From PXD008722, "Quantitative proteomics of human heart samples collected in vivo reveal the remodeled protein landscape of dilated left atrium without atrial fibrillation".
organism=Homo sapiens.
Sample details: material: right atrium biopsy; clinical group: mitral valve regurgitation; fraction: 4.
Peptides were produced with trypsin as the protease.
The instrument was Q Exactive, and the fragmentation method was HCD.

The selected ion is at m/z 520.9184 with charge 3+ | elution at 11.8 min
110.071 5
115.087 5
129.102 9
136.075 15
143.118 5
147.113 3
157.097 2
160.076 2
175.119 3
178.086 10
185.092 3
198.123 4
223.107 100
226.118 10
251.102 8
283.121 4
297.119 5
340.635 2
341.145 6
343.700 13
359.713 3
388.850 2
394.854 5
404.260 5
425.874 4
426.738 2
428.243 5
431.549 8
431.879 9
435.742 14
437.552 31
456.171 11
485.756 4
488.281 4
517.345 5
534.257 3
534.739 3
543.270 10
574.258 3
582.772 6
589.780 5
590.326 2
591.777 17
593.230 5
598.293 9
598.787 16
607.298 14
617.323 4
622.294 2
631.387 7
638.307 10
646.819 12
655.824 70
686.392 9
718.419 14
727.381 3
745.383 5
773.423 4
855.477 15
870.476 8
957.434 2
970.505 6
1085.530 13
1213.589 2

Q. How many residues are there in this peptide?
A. 13 residues.

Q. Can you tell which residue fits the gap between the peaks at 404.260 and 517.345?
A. The residue mass of leucine or isoleucine (L/I) is 113.084, which matches the gap of 113.085.

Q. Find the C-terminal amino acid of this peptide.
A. Lysine [K].

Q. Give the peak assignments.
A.
mz,ion
147.113,y1 +K
404.260,y3 +TR
517.345,y4 +L
631.387,y5 +N
718.419,y6 +S
359.713,y6++
855.477,y7 +H
428.243,y7++
970.505,y8 +D
485.756,y8++
1085.530,y9 +D
543.270,y9++
1213.589,y10 +Q
607.298,y10++
655.824,y11++ +P
437.552,y11+++
251.102,b2 +SY
129.102,y1-H2O
598.293,y10-H2O++
598.787,y10-NH3++
646.819,y11-H2O++
223.107,a2
198.123,internal PQ-CO
226.118,internal PQ
341.145,internal PQD
456.171,internal PQDD
593.230,internal PQDDH
110.071,immonium H
136.075,immonium Y

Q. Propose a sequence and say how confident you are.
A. SYPQDDHSNLTRK
Confidence: confident